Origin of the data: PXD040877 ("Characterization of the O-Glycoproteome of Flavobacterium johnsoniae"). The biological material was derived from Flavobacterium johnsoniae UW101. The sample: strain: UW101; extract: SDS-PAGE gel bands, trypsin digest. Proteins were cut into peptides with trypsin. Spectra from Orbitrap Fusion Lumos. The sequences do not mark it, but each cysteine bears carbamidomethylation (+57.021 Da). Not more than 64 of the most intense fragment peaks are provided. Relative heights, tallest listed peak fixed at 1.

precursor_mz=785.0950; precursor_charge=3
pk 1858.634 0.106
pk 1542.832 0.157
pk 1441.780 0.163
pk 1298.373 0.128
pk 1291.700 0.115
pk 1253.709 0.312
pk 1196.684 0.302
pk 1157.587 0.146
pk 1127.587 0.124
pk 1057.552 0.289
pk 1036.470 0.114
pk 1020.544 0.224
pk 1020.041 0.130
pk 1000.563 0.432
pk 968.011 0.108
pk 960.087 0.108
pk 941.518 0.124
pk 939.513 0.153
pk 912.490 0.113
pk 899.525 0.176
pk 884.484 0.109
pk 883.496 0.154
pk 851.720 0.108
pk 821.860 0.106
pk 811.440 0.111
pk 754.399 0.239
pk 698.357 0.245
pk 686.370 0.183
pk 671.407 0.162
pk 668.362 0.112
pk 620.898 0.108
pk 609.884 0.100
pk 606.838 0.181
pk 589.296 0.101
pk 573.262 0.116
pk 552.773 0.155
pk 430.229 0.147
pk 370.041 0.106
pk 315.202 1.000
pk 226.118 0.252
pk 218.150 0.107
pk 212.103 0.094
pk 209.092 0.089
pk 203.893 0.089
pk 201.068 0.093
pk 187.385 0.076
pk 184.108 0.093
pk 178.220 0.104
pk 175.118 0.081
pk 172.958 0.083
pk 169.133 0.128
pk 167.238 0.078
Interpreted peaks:
218.150 → y2
315.202 → y3
430.229 → y4
671.407 → y6
899.525 → y8
1000.563 → y9
1196.684 → y11
1253.709 → y12
1441.780 → y14
1542.832 → y15
698.357 → b7
811.440 → b8
912.490 → b9
1157.587 → b12
1020.041 → b20^2
226.118 → b2-NH3
1020.544 → b20^2 iso1
Peptide: NKGNLGNITSTGPVTIDKLDPAK (99%)
Mods: none
Elemental formula: C101H173N29O35
Monoisotopic mass: 2352.2649 Da
Precursor error: -0.7 ppm
Bonds covered: 11 of 22
Protein: Candidate beta-glycosidase Glycoside hydrolase family 3 (Fjoh_0775, A5FLV3)
Protein positions: 445-467
Observed mass: 2352.263 Da
Order not fixed by the main ion series: N1-N7, S10-T11, P13-V14, I16-D17, K18-L19, A22-K23